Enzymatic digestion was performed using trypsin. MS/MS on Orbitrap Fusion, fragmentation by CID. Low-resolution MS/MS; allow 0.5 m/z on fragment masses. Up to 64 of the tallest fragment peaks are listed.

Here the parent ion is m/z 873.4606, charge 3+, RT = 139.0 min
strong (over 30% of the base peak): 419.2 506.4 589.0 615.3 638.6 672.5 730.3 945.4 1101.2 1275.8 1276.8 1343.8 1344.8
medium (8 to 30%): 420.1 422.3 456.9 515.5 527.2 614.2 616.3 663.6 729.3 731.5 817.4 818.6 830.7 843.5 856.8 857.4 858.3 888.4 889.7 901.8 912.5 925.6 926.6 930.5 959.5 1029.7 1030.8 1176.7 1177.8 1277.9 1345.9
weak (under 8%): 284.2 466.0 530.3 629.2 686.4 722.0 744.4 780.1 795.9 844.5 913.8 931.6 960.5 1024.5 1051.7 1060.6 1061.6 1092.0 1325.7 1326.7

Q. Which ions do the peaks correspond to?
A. y3 +PFR 419.2 | y5 +PV 615.3 | y6 +D 730.3 | y7 +S 817.4 | y8 +A 888.4 | y9 +A 959.5 | y10 +T 1060.6 | y13 +PGE 1343.8 | y13++ 672.5 | y14++ +V 722.0 | y15++ +F 795.9 | b3 +(tmt)-TAQ 530.3 | b4 +V 629.2 | b5 +D 744.4 | b6 +V 843.5 | b6++ 422.3 | b7 +S 930.5 | b8 +V 1029.7 | b8++ 515.5 | b9 +F 1176.7 | b9++ 589.0 | b10 +V 1275.8 | b10++ 638.6 | b13++ +PGE 780.1 | b14++ +T 830.7 | b16++ +AA 901.8 | b17++ +S 945.4 | y13-H2O 1325.7 | b7-H2O 912.5 | y3 iso1 420.1 | y5 iso1 616.3 | y6 iso1 731.5 | y7 iso1 818.6 | b6 iso1 844.5 | b7 iso1 931.6 | y9 iso1 960.5 | b8 iso1 1030.8 | y10 iso1 1061.6 | b9 iso1 1177.8 | b10 iso1 1276.8 | y13 iso1 1344.8

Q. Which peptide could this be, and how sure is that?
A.
1. (tmt)-TAQVDVSVFVPGETAASDPVPFR [very strong]

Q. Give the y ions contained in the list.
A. y3, y5, y6, y7, y8, y9, y10, y13, y14 and y15.

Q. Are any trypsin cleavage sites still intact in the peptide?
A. None.

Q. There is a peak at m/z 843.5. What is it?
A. The ion b6 accounts for m/z 843.5: the first 6 residues (TAQVDV), charge 1+.

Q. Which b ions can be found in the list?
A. b3, b4, b5, b6, b7, b8, b9, b10, b13, b14, b16 and b17.